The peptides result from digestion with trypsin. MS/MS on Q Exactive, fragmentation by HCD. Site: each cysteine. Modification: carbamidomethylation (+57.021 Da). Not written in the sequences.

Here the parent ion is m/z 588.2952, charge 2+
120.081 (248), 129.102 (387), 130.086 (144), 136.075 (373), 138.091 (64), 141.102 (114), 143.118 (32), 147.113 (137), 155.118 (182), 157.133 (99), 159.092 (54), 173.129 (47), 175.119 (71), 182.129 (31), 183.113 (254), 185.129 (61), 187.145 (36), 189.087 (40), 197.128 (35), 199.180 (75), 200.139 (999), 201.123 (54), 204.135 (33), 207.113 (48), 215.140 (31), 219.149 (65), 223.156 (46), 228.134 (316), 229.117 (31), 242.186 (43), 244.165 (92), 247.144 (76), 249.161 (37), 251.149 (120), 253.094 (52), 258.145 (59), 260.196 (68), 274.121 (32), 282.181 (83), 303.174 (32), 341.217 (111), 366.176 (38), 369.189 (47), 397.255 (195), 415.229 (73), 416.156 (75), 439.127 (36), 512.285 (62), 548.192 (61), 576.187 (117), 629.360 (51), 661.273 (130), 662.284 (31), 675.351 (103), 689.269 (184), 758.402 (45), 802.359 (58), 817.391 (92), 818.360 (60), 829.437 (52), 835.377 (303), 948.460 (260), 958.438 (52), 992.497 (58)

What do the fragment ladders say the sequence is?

The precursor appears at m/z 588.2952 with charge 2+; its neutral mass is 1174.576 Da.

Starting from water plus a proton (19.018), the y series reads from the C-terminus:
y1 147.113: +128.095 = K
y2 260.196: +113.083 = L/I
y3 397.255: +137.059 = H
y4 512.285: +115.030 = D
y5 675.351: +163.066 = Y
y6 835.377: +160.026 = C(+57.02)
y7 948.460: +113.083 = L/I
From the final y ion to the full peptide (MH+): 227.12 = a mass that would fit A + R, or L/I + N, or Q + V

b ladder as read from the N-terminus, with a proton (1.007) as the base:
b2 228.134: +227.127 = a mass that would fit A + R, or L/I + N, or Q + V
b3 341.217: +113.083 = L/I

Sequence with mass gaps: [227.127]LCYDHLK. I and L are not distinguished.

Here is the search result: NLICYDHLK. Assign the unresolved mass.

227.127: NL, 227.127 by calculation
The peptide's calculated mass is 1174.580 Da.

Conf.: secure
Ions assigned: y1-H2O = 129.102, y1-NH3 = 130.086, Imm-Y = 136.075, y1 = 147.113, a2 = 200.139, int HL-CO = 223.156, b2 = 228.134, y2-H2O = 242.186, int HL = 251.149, int DH = 253.094, y2 = 260.196, int IC = 274.121, b3 = 341.217, int DHL = 366.176, y3 = 397.255, int YDH = 416.156, int CYD = 439.127, y4 = 512.285, int CYDH = 576.187, y5 = 675.351, y6 = 835.377, y7 = 948.460